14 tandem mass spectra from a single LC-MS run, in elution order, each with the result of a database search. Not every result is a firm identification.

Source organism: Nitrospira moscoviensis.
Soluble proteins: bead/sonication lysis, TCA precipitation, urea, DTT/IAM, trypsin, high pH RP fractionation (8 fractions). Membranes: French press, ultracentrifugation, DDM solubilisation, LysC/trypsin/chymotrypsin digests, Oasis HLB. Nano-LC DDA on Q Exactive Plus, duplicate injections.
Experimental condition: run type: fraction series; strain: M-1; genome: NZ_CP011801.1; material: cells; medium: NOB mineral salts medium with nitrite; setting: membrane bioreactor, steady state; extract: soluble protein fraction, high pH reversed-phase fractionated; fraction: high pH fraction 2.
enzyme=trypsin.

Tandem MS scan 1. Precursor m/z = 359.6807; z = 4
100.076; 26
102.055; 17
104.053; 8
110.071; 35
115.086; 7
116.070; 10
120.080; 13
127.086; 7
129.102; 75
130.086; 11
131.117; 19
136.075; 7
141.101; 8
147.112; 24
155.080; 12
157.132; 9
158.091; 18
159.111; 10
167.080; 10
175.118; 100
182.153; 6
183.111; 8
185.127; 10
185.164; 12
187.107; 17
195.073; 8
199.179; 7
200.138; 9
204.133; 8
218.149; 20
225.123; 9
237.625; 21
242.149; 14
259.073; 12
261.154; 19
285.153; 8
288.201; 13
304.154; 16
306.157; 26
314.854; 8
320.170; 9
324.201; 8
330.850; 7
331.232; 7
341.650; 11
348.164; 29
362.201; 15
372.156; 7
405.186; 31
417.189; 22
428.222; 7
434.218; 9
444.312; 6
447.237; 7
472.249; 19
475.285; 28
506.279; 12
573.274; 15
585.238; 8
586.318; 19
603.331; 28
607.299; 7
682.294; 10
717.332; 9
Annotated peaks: a1 = 102.055 | imm(M) = 104.053 | imm(H) = 110.071 | y1-NH3 = 158.091 | y1 = 175.118 | y2 = 306.157 | b3-H2O = 348.164 | b4-H2O = 405.186 | y3-NH3 = 417.189 | b9-H2O 2+ = 428.222 | y3 = 434.218 | b6-H2O = 573.274 | y6 = 717.332
Peptide matches: {"EVHGPAKPGEQMR": "50%"}

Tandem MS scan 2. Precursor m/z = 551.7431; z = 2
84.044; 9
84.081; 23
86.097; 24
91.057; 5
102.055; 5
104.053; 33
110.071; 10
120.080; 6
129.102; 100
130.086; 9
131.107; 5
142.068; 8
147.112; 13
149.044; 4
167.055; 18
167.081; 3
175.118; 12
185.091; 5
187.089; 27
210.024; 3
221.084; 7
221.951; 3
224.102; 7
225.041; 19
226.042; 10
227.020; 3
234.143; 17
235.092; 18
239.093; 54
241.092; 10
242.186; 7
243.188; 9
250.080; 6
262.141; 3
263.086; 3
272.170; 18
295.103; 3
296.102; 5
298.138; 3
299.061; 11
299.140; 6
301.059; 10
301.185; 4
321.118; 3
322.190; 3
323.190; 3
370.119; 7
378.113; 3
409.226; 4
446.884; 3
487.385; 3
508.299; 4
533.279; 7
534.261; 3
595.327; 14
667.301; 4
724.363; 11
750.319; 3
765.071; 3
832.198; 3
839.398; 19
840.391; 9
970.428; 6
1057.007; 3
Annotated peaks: imm(E-H2O) = 84.044 | imm(E) = 102.055 | imm(M) = 104.053 | imm(H) = 110.071 | y1 = 175.118 | a2 = 235.092 | b2 = 263.086 | y2 = 272.170 | b3 = 378.113 | y3 = 409.226 | y4 = 508.299 | y5 = 595.327 | y6 = 724.363 | y7 = 839.398 | y8 = 970.428
Peptide matches: {"MMDESVHPR at M+1": "99%"}

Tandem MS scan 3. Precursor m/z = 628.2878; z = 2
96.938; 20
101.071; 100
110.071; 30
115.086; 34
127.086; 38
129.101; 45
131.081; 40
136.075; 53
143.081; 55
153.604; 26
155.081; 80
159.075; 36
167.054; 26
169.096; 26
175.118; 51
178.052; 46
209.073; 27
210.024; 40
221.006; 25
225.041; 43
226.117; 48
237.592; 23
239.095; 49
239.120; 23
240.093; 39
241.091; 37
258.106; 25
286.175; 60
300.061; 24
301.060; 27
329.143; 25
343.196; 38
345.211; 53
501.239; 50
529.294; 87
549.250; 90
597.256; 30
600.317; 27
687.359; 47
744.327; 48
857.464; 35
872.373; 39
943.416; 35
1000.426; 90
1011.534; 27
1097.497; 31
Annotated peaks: imm(Q) = 101.071 | a2 = 131.081 | imm(Y) = 136.075 | b2 = 159.075 | y1 = 175.118 | internal-APG = 226.117 | y3 = 501.239 | y9 2+ = 549.250 | internal-PGAQQD = 597.256 | y5 = 744.327 | y6 = 872.373 | y7 = 943.416 | y8 = 1000.426 | y9 = 1097.497
Peptide matches: {"SAPGAQQDYYR": "99%"}

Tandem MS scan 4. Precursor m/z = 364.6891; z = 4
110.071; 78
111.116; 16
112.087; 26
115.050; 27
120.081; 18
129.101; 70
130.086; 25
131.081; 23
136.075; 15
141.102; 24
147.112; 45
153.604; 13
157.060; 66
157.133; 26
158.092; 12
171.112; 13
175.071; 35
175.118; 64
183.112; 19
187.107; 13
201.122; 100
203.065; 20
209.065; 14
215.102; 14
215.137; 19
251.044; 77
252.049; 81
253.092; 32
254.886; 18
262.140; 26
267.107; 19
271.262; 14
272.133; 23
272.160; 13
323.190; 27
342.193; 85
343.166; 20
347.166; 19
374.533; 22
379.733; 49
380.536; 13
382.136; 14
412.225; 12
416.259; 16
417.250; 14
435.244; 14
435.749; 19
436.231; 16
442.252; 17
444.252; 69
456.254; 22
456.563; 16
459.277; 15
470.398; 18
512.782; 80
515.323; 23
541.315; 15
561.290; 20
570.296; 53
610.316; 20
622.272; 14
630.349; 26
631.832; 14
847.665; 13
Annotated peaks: imm(H) = 110.071 | imm(R-NH3) = 112.087 | y1-NH3 = 158.092 | a2 = 175.071 | y1 = 175.118 | b2 = 203.065 | y5 2+ = 323.190 | y8 3+ = 342.193 | y6 2+ = 379.733 | y9 3+ = 380.536 | internal-DHE = 382.136 | y7-H2O 2+ = 435.244 | y7-H2O 2+ isotope = 435.749 | y3-NH3 = 442.252 | y7 2+ = 444.252 | y11 3+ = 456.563 | y3 = 459.277 | y8 2+ = 512.782 | y4-NH3 = 541.315 | y9-H2O 2+ = 561.290 | y9 2+ = 570.296
Peptide matches: {"SDLDHELSVQRR at M+1": "99%"}

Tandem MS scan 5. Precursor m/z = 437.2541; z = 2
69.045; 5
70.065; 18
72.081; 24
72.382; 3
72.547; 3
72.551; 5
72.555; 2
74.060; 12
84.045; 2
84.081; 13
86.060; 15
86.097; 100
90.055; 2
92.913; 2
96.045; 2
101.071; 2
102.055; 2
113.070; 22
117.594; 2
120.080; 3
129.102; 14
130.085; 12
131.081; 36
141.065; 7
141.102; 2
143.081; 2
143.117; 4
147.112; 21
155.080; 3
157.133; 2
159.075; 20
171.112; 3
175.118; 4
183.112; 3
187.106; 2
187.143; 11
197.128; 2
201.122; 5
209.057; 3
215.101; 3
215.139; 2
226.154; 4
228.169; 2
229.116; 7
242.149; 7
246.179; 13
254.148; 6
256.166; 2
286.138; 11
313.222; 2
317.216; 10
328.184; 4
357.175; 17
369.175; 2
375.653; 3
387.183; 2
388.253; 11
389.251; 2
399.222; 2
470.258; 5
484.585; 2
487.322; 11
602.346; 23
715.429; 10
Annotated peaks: imm(V) = 72.081 | imm(T) = 74.060 | imm(K-NH3) = 84.081 | imm(L/I) = 86.097 | y1-H2O = 129.102 | y1-NH3 = 130.085 | a2 = 131.081 | b2-H2O = 141.065 | internal-AA = 143.081 | internal-VA-CO = 143.117 | y1 = 147.112 | b2 = 159.075 | internal-VA = 171.112 | internal-N(deam)V-CO = 187.106 | internal-TL-CO = 187.143 | internal-TL-H2O = 197.128 | internal-LN(deam)-CO = 201.122 | internal-N(deam)V = 215.101 | internal-TL = 215.139 | y2-H2O = 228.169 | internal-LN(deam) = 229.116 | internal-VAA = 242.149 | y2 = 246.179 | b3-H2O = 254.148 | internal-N(deam)VA = 286.138 | y3 = 317.216 | internal-LN(deam)V = 328.184 | internal-N(deam)VAA = 357.175 | b4-H2O = 369.175 | b4 = 387.183 | y4 = 388.253 | internal-LN(deam)VA = 399.222 | y5 = 487.322 | y6 = 602.346 | y7 = 715.429
Peptide matches: {"GTLN(deam)VAAVK": "99%"}

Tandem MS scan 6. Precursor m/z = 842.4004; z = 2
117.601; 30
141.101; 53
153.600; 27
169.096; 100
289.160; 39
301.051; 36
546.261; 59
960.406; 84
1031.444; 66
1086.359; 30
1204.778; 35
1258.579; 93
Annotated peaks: internal-PA-CO = 141.101 | internal-PA = 169.096 | y2 = 289.160 | y5 = 546.261 | y10 = 960.406 | y11 = 1031.444 | y14 = 1258.579
Peptide matches: {"GTPAVGGLAGGGQDAGENR": "90%"}

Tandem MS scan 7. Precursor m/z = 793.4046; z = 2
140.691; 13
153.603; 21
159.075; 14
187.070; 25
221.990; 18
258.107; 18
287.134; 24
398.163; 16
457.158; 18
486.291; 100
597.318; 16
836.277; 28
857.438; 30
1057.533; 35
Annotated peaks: b2 = 159.075 | internal-GE = 187.070 | internal-EQ = 258.107 | b4 = 287.134 | b5-H2O = 398.163 | y4 = 486.291 | y5-NH3 = 597.318 | y7 = 857.438 | y9 = 1057.533
Peptide matches: {"GTAGEITVNEQPLEK": "90%"}

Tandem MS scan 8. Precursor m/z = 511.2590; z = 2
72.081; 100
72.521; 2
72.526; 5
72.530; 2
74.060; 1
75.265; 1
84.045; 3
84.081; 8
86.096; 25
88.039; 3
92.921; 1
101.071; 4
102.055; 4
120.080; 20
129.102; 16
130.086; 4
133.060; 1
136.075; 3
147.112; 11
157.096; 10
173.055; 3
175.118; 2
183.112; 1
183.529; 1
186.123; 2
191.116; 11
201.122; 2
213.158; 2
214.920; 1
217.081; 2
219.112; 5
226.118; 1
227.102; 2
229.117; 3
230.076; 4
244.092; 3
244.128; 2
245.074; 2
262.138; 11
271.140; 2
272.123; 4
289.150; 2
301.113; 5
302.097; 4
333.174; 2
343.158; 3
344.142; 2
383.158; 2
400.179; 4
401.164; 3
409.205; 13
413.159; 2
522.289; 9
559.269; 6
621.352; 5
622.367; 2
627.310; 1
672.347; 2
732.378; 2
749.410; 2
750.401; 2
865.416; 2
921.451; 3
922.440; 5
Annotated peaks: imm(V) = 72.081 | imm(K-NH3) = 84.081 | imm(L/I) = 86.096 | imm(D) = 88.039 | imm(F) = 120.080 | a2 = 129.102 | y1-NH3 = 130.086 | y1 = 147.112 | b2 = 157.096 | internal-GD = 173.055 | internal-Q(deam)V-CO = 201.122 | internal-VL = 213.158 | internal-DQ(deam)-CO = 217.081 | internal-Q(deam)V = 229.117 | a3 = 244.128 | internal-DQ(deam) = 245.074 | y2 = 262.138 | b3 = 272.123 | internal-GDQ(deam) = 302.097 | internal-DQ(deam)V = 344.142 | b4-H2O = 383.158 | b4 = 401.164 | y3 = 409.205 | y4 = 522.289 | y5 = 621.352 | y6-H2O = 732.378 | y6 = 750.401 | y7 = 865.416 | y8 = 922.440
Peptide matches: {"VGDQ(deam)VLFDK": "99%"}

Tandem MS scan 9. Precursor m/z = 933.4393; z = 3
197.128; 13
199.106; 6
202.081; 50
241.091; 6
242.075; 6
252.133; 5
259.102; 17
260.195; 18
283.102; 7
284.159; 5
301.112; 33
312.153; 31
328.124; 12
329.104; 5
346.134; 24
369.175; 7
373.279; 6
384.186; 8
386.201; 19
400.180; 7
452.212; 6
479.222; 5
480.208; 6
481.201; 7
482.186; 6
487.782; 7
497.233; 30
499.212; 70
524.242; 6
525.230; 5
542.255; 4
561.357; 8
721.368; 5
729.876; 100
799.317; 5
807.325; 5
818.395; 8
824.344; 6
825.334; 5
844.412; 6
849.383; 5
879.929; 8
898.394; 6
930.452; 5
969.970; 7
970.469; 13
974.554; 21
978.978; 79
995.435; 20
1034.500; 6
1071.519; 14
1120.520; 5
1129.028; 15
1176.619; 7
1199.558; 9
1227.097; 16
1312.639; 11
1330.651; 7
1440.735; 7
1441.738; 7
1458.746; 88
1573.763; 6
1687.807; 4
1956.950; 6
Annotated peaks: internal-PV = 197.128 | internal-PT = 199.106 | b2 = 202.081 | b3-H2O = 241.091 | b3-NH3 = 242.075 | b3 = 259.102 | y2 = 260.195 | internal-SPV = 284.159 | internal-N(deam)GQ = 301.112 | internal-PVN(deam) = 312.153 | b4-H2O = 328.124 | b4-NH3 = 329.104 | b4 = 346.134 | internal-PVN(deam)G = 369.175 | y3 = 373.279 | internal-GQPT = 384.186 | internal-VN(deam)GQ = 400.180 | y9 2+ = 487.782 | internal-PVN(deam)GQ = 497.233 | internal-PTAND = 499.212 | b6-H2O = 524.242 | b6-NH3 = 525.230 | b6 = 542.255 | y5 = 561.357 | y14-NH3 2+ = 721.368 | y14 2+ = 729.876 | b9-H2O = 824.344 | b9-NH3 = 825.334 | y16 2+ = 844.412 | y17 2+ = 879.929 | y18 2+ = 930.452 | y19-H2O 2+ = 969.970 | y19-NH3 2+ = 970.469 | y9 = 974.554 | y19 2+ = 978.978 | y20-NH3 2+ = 1034.500 | y21 2+ = 1071.519 | y22-NH3 2+ = 1120.520 | y22 2+ = 1129.028 | y11 = 1176.619 | y24 2+ = 1227.097 | y14-H2O = 1440.735 | y14-H2O isotope = 1441.738 | y14 = 1458.746 | y15 = 1573.763 | y16 = 1687.807 | y19 = 1956.950
Peptide matches: {"NSGSPVN(deam)GQPTANDPGQSDARGESTLLK": "99%"}

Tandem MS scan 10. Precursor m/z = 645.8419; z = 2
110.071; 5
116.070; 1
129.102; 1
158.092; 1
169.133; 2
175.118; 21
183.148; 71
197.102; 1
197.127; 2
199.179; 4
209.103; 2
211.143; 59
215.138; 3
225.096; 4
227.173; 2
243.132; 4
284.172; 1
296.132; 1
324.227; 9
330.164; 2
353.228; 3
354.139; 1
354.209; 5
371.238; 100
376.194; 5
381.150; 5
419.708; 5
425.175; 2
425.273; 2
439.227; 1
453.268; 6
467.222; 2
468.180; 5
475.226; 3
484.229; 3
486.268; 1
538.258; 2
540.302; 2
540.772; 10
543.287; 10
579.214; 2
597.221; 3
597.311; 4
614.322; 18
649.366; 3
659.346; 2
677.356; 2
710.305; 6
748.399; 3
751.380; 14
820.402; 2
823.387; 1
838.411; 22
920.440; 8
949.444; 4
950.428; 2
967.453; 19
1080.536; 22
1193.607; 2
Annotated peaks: imm(H) = 110.071 | y1-NH3 = 158.092 | internal-PV-CO = 169.133 | y1 = 175.118 | a2 = 183.148 | internal-SH-CO = 197.102 | internal-PV = 197.127 | internal-II-CO = 199.179 | internal-HA = 209.103 | b2 = 211.143 | internal-IE-CO = 215.138 | internal-SH = 225.096 | internal-II = 227.173 | internal-IE = 243.132 | internal-SHA = 296.132 | b3 = 324.227 | internal-IES = 330.164 | y3-H2O = 353.228 | internal-ESH = 354.139 | y3-NH3 = 354.209 | y3 = 371.238 | y7 2+ = 376.194 | internal-HAGD = 381.150 | y8 2+ = 419.708 | internal-ESHA = 425.175 | a4 = 425.273 | b4 = 453.268 | internal-IESH = 467.222 | y9-H2O 2+ = 475.226 | y9 2+ = 484.229 | y4 = 486.268 | b5 = 540.302 | y10 2+ = 540.772 | y5 = 543.287 | y11 2+ = 597.311 | y6 = 614.322 | a6 = 649.366 | b6-H2O = 659.346 | b6 = 677.356 | b7 = 748.399 | y7 = 751.380 | y8-H2O = 820.402 | y8 = 838.411 | b9 = 920.440 | y9-H2O = 949.444 | y9-NH3 = 950.428 | y9 = 967.453 | y10 = 1080.536 | y11 = 1193.607
Peptide matches: {"PIIESHAGDPVR": "99%"}

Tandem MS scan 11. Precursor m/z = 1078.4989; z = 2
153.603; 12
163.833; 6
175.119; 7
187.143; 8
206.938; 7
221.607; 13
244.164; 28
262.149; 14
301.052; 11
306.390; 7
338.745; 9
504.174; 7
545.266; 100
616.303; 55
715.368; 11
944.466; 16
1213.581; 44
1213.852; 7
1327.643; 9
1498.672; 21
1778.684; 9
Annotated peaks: y1 = 175.119 | y2 = 262.149 | y5 = 545.266 | y6 = 616.303 | y7 = 715.368 | y9 = 944.466 | y12 = 1213.581 | y13 = 1327.643 | y15 = 1498.672
Peptide matches: {"DSLGANVGNNPGDQTVAPGESR at M+1": "90%"}

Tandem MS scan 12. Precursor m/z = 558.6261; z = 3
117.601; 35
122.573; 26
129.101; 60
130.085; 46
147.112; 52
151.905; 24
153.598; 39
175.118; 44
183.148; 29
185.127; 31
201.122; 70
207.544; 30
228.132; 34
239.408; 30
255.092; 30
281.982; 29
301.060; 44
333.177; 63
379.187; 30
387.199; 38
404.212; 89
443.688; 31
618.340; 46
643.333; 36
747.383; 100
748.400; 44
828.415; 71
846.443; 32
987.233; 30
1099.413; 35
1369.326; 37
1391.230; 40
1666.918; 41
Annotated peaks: y1-H2O = 129.101 | y1-NH3 = 130.085 | y1 = 147.112 | y3 = 333.177 | b7 2+ = 379.187 | y4 = 404.212 | y6 = 618.340 | b6 = 643.333 | y7 = 747.383 | b8 = 828.415 | y8 = 846.443
Peptide matches: {"KN(deam)GTQLNAVETLAGEK": "85%"}

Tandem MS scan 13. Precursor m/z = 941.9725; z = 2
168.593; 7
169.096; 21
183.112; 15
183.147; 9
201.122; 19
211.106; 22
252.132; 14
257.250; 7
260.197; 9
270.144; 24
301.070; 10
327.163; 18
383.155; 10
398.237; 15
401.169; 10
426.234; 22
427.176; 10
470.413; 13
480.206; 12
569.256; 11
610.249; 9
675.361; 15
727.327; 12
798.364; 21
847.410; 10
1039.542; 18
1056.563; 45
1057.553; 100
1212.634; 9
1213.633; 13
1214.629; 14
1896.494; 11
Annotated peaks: internal-PA = 169.096 | a2 = 201.122 | b2-H2O = 211.106 | internal-PAT-H2O = 252.132 | y2 = 260.197 | internal-PAT = 270.144 | internal-PATG = 327.163 | b4-H2O = 383.155 | b4 = 401.169 | internal-PATGV = 426.234 | b5-H2O = 480.206 | b6 = 569.256 | y6 = 675.361 | b8 = 727.327 | y8 = 847.410 | y10-H2O = 1039.542 | y10 = 1057.553 | y12 = 1213.633 | y12 isotope = 1214.629
Peptide matches: {"EVGDPATGVPIGN(deam)TEANLK": "80%", "EVGDPATGVPIGNTEAN(deam)LK": "5%"}
The peaks do not settle the modification site.

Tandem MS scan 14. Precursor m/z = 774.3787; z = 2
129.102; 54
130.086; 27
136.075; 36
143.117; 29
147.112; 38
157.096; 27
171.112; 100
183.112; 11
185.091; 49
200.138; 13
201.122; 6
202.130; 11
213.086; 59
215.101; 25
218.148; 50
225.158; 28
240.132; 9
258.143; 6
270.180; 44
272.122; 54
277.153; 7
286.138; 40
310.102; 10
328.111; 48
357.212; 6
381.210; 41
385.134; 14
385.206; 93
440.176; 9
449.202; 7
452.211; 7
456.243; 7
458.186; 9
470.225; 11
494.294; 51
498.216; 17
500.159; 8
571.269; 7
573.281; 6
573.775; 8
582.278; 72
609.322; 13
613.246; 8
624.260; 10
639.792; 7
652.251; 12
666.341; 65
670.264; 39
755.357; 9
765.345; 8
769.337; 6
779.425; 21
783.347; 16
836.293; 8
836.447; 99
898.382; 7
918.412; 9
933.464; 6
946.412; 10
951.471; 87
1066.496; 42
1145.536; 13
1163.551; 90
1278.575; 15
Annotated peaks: y1-H2O = 129.102 | y1-NH3 = 130.086 | imm(Y) = 136.075 | a2 = 143.117 | y1 = 147.112 | internal-GV = 157.096 | b2 = 171.112 | internal-DP-CO = 185.091 | y2-H2O = 200.138 | y2-NH3 = 201.122 | internal-DP = 213.086 | internal-VD = 215.101 | y2 = 218.148 | b3 = 270.180 | internal-GVD = 272.122 | internal-LY = 277.153 | internal-N(deam)GI = 286.138 | internal-DPD = 328.111 | a4 = 357.212 | y3 = 381.210 | internal-PDN(deam)G = 385.134 | b4 = 385.206 | internal-GDLY = 449.202 | y4 = 494.294 | internal-PDN(deam)GI = 498.216 | y11 2+ = 582.278 | y5 = 609.322 | y12 2+ = 639.792 | y6 = 666.341 | b8 = 769.337 | y7 = 779.425 | y8 = 836.447 | y9-H2O = 933.464 | y9 = 951.471 | y10 = 1066.496 | y11-H2O = 1145.536 | y11 = 1163.551 | y12 = 1278.575
Peptide matches: {"LGVDPDN(deam)GIGDLYAK": "99%"}